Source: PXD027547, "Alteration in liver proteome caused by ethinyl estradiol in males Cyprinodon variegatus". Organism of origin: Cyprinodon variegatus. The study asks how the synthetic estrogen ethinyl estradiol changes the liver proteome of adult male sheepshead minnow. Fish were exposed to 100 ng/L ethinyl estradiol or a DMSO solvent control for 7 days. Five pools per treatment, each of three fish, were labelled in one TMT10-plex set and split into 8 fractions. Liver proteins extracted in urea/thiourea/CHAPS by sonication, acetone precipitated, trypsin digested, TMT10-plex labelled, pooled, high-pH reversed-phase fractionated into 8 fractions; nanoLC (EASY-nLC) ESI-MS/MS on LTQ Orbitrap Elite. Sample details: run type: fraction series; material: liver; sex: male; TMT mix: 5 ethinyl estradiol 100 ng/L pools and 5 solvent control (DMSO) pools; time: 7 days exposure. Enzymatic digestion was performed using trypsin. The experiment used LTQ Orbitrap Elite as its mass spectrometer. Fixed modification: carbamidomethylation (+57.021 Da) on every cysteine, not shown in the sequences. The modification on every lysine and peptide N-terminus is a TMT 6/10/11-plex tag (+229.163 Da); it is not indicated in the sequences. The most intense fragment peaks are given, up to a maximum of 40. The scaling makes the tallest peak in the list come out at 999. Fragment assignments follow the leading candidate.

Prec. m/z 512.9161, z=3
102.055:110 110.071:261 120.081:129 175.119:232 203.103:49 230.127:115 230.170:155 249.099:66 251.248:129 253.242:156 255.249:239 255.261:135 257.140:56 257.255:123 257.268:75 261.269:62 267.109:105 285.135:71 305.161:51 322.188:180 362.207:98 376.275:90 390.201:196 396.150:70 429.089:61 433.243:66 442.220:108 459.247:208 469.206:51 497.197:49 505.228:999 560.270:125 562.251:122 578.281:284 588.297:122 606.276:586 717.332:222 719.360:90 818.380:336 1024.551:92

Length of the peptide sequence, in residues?
The peptide is 10 residues long.

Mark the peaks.
175.119 y1 +R, 322.188 y2 +F, 459.247 y3 +H, 230.127 y3^2, 717.332 y5 +EE, 818.380 y6 +T, 390.201 b1 +C, 505.228 b2 +D, 606.276 b3 +T, 719.360 b4 +I, 305.161 y2-17, 442.220 y3-17, 362.207 a1, 578.281 a3, 249.099 int(EH-18), 257.140 int(HF-28), 267.109 int(EH), 285.135 int(HF), 396.150 int(EEH), 497.197 int(TEEH), 102.055 imm. E, 110.071 imm. H, 120.081 imm. F, 230.170 cleaved tag

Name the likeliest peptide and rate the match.
CDTITEEHFR (99%)